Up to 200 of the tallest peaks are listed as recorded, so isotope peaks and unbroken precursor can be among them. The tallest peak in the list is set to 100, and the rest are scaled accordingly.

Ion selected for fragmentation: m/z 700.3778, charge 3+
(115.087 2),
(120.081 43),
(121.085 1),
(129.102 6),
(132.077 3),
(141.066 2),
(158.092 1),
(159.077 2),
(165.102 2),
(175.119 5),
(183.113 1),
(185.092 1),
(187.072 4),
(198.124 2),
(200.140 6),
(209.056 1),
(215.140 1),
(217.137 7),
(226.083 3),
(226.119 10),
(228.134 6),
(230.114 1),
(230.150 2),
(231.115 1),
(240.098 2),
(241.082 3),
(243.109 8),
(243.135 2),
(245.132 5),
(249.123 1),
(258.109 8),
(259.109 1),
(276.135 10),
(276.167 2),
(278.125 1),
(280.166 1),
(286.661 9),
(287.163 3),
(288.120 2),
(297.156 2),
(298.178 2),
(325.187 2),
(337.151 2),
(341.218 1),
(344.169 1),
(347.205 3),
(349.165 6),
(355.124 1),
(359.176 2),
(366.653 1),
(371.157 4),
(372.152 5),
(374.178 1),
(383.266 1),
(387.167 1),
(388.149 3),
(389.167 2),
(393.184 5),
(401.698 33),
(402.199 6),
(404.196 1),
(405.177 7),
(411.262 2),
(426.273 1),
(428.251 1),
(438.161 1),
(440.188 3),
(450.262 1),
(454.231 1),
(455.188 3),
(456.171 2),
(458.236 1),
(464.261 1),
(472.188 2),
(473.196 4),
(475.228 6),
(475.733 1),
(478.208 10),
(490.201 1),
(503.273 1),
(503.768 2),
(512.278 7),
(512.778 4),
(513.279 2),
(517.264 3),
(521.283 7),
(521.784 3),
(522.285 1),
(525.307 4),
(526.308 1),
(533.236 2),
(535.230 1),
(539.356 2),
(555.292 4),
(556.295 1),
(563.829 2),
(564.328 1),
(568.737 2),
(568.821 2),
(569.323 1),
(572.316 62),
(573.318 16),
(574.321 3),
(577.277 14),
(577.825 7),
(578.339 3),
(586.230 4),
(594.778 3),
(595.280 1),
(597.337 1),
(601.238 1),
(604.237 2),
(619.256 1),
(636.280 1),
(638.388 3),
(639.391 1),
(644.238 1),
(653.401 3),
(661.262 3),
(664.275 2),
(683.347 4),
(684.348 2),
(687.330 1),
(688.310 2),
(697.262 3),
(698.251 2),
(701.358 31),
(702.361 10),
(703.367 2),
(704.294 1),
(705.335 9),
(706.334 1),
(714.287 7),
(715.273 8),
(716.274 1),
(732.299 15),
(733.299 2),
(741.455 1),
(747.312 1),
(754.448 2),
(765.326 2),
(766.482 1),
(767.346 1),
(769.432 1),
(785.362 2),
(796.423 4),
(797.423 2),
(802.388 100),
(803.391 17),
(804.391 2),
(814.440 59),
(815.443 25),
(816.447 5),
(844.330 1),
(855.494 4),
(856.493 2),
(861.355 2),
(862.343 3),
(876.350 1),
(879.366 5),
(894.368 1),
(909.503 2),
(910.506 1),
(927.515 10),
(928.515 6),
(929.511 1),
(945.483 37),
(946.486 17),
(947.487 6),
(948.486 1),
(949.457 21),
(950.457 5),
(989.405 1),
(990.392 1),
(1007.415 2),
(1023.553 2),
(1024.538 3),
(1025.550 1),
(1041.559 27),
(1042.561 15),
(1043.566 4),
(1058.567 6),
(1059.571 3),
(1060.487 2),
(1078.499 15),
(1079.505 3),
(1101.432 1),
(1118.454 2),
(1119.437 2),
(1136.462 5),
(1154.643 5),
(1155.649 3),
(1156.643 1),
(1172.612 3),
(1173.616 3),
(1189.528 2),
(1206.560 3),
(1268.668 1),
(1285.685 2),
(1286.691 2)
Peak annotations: 158.092 is y_1-NH3 | 159.077 is a_2 | 165.102 is y_3-H2O++ | 175.119 is y_1 | 187.072 is b_2 | 276.167 is y_2 | 280.166 is internal-PSL-H2O | 286.661 is y_5++ | 287.163 is y_5++ iso1 | 288.120 is b_3 | 297.156 is internal-PQA | 298.178 is internal-PSL | 341.218 is internal-LIN | 347.205 is y_3 | 359.176 is internal-NIM | 371.157 is b_4-H2O | 389.167 is b_4 | 411.262 is internal-PSLI | 426.273 is internal-KPSL | 428.251 is internal-TTKP | 458.236 is y_4-NH3 | 464.261 is b_9++ | 512.278 is b_10-H2O++ | 512.778 is b_10-H2O++ iso1 | 513.279 is b_10-H2O++ iso2 | 517.264 is b_5 | 521.283 is b_10++ | 521.784 is b_10++ iso1 | 522.285 is b_10++ iso2 | 525.307 is internal-PSLIN | 526.308 is internal-PSLIN iso1 | 555.292 is y_5-NH3 | 556.295 is y_5-NH3 iso1 | 568.821 is b_11-H2O++ | 569.323 is b_11-H2O++ iso1 | 572.316 is y_5 | 573.318 is y_5 iso1 | 574.321 is y_5 iso2 | 577.825 is b_11++ | 638.388 is internal-PSLINI | 639.391 is internal-PSLINI iso1 | 796.423 is b_8-H2O | 797.423 is b_8-H2O iso1 | 909.503 is b_9-H2O | 910.506 is b_9-H2O iso1 | 927.515 is b_9 | 928.515 is b_9 iso1 | 929.511 is b_9 iso2 | 945.483 is y_8 | 946.486 is y_8 iso1 | 947.487 is y_8 iso2 | 948.486 is y_8 iso3 | 1023.553 is b_10-H2O | 1024.538 is b_10-NH3 | 1025.550 is b_10-NH3 iso1 | 1041.559 is b_10 | 1042.561 is b_10 iso1 | 1043.566 is b_10 iso2 | 1058.567 is y_9 | 1059.571 is y_9 iso1 | 1154.643 is b_11 | 1155.649 is b_11 iso1 | 1156.643 is b_11 iso2 | 1172.612 is y_10 | 1173.616 is y_10 iso1 | 1268.668 is b_12-NH3 | 1285.685 is b_12 | 1286.691 is b_12 iso1
Suggested sequence: ADTTKPSLINIMIEPQATR
Posterior probability: 0.99
Mods: none
Error: +1.1 ppm
Share of listed intensity explained: 33%
Species: Homo sapiens

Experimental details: Sample organism: Homo sapiens. Fragmentation was carried out by HCD.